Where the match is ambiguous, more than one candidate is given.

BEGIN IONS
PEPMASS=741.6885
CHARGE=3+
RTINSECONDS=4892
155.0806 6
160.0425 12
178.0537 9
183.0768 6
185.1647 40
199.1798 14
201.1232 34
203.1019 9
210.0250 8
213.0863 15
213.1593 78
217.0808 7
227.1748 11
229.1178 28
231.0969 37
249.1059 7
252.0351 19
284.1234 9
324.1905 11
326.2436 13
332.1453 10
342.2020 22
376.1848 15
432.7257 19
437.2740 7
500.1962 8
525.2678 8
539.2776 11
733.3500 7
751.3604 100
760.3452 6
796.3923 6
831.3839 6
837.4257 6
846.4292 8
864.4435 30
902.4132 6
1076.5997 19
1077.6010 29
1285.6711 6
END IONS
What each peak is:
249.1059 y(2)
229.1178 b(2)
342.2020 b(3)
1285.6711 b(12)
837.4257 b(16) 2+
231.0969 y(2)-H2O
332.1453 y(3)-H2O
324.1905 b(3)-H2O
437.2740 b(4)-H2O
201.1232 a(2)
326.2436 int. VLL
Ranked matches:
#1 EVLLASQKTDAEATDTEATET (confidence 90%)
Modified residues: none
Calculated mass: 2222.0438 Da
Share of listed intensity explained: 26%
Source protein: Small ribosomal subunit protein bS16m (MRPS16, Q9Y3D3)
Order not shown by the fragments: E1-V2, L4-E12, A13-T16, E17-T19, E20-T21

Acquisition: Organisms in this study: Homo sapiens and Mus musculus. Protease: trypsin. The peptides were measured on Q Exactive.